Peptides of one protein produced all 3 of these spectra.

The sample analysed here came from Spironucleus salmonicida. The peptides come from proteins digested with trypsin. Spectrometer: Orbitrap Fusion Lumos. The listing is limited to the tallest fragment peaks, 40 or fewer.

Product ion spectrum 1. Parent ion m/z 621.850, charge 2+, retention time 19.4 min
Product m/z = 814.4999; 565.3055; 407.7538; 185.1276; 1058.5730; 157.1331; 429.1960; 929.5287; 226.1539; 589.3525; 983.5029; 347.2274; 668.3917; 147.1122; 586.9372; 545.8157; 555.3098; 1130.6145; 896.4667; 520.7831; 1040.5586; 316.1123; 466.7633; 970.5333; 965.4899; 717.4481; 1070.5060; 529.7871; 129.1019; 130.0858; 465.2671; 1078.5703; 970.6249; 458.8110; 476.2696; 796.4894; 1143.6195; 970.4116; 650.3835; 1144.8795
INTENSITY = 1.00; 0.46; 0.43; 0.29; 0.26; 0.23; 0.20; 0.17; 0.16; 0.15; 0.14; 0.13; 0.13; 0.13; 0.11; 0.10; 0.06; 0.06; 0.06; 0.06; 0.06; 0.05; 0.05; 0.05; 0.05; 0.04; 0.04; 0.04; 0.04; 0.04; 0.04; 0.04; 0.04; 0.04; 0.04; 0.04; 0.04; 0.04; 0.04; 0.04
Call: LAEDPKIESIK (prob. 0.99)
Interpreted peaks: 129.10 = y1-H2O, 130.09 = y1-NH3, 147.11 = y1, 157.13 = a2, 185.13 = b2, 226.15 = internal PK, 316.11 = internal AED, 347.23 = y3, 407.75 = y7++, 429.20 = b4, 465.27 = y8++, 476.27 = y4, 520.78 = y9-H2O++, 529.79 = y9++, 555.31 = internal PKIES, 565.31 = y10++, 589.35 = y5, 668.39 = internal PKIESI, 717.45 = y6, 796.49 = y7-H2O, 814.50 = y7, 896.47 = b8, 929.53 = y8, 965.49 = b9-H2O, 983.50 = b9, 1040.56 = y9-H2O, 1058.57 = y9, 1078.57 = b10-H2O

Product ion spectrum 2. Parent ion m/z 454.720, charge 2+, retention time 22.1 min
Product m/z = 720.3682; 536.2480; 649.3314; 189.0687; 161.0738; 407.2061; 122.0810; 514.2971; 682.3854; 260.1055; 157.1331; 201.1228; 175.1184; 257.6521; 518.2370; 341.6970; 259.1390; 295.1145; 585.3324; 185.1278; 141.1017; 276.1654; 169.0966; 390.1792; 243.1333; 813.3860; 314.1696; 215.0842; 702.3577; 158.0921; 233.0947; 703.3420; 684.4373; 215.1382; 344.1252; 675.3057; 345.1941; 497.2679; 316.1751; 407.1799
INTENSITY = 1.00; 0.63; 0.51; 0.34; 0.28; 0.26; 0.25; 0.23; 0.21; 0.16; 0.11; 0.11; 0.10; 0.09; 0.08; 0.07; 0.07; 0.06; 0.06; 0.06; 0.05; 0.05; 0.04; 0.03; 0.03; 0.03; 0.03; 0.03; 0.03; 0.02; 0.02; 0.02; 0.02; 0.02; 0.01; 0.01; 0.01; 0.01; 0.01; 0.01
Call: GMALEMTR (prob. 0.99)
Interpreted peaks: 157.13 = internal AL-CO, 158.09 = y1-NH3, 161.07 = a2, 175.12 = y1, 185.13 = internal AL, 189.07 = b2, 215.08 = internal MT-H2O, 215.14 = internal LE-CO, 233.09 = internal MT, 243.13 = internal LE, 259.14 = y2-NH3, 260.11 = b3, 276.17 = y2, 314.17 = internal ALE, 390.18 = y3-NH3, 407.21 = y3, 518.24 = y4-H2O, 536.25 = y4, 649.33 = y5, 702.36 = y6-H2O, 703.34 = y6-NH3, 720.37 = y6

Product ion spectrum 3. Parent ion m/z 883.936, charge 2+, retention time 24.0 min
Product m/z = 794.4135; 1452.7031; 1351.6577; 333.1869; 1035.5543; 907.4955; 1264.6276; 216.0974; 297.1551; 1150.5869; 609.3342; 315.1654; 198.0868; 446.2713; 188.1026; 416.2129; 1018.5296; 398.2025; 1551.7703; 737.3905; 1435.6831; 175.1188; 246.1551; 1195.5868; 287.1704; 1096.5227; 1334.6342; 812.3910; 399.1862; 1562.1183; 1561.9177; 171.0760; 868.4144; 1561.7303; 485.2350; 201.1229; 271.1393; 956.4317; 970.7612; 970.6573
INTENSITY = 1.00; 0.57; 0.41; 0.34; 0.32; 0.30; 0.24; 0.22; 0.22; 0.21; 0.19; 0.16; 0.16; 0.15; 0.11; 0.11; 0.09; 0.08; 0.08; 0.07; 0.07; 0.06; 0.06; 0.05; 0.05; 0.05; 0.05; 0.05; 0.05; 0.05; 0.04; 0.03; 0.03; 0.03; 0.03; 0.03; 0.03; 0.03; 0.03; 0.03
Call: NTVTSNDQIGQYISAR (prob. 0.99)
Interpreted peaks: 175.12 = y1, 188.10 = a2, 198.09 = b2-H2O, 201.12 = internal TV, 216.10 = b2, 246.16 = y2, 287.17 = a3, 297.16 = b3-H2O, 315.17 = b3, 333.19 = y3, 398.20 = b4-H2O, 399.19 = b4-NH3, 416.21 = b4, 446.27 = y4, 485.24 = b5-H2O, 609.33 = y5, 737.39 = y6, 794.41 = y7, 907.50 = y8, 956.43 = b9-NH3, 1018.53 = y9-NH3, 1035.55 = y9, 1150.59 = y10, 1264.63 = y11, 1334.63 = y12-NH3, 1351.66 = y12, 1435.68 = y13-NH3, 1452.70 = y13, 1551.77 = y14

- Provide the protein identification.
  Uncharacterized protein (SS50377_10771, V6LZ36).

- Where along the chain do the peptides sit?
  NTVTSNDQIGQYISAR (48-63), LAEDPKIESIK (130-140), GMALEMTR (220-227).

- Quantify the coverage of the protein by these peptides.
  Residue count: 35 covered of 321 total (11%).